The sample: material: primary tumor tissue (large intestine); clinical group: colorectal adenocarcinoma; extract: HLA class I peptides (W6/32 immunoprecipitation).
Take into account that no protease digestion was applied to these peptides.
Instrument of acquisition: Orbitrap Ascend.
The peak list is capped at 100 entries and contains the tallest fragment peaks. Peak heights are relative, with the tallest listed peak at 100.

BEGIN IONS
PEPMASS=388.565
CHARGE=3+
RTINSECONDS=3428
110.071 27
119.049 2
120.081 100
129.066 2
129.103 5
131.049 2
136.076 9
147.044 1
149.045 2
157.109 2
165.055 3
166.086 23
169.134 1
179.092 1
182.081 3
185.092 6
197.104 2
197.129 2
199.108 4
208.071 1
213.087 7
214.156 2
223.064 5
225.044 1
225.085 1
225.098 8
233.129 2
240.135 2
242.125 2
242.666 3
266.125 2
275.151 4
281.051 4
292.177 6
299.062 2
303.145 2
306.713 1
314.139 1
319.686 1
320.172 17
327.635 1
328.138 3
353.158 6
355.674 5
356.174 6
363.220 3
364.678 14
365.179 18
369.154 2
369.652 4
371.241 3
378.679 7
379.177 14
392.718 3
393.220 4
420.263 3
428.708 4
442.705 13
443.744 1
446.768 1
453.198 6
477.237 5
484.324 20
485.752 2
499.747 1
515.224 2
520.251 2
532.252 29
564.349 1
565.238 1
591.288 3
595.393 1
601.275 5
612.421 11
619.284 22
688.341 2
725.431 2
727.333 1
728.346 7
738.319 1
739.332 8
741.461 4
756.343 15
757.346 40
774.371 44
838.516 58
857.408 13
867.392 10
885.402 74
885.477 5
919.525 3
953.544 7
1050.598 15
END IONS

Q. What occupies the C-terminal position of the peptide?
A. Leucine or isoleucine, L/I.

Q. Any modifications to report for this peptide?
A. No.

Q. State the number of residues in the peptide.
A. 10 residues long.

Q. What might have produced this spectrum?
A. LPDPEKPVRL
Probability: 0.99

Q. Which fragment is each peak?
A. y4^2 at 242.666, y5^2 at 306.713, y4 at 484.324, y5-17 at 595.393, y5 at 612.421, y6 at 741.461, y7 at 838.516, y8 at 953.544, y9 at 1050.598

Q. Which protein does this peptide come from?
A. Structural maintenance of chromosomes flexible hinge domain-containing protein 1 (SMCHD1, A6NHR9), residues 1362 to 1371.

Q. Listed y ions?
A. y4, y5, y6, y7, y8 and y9.

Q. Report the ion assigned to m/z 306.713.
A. Peak at m/z 306.713, assigned y5^2: the last 5 residues (KPVRL), charge 2+.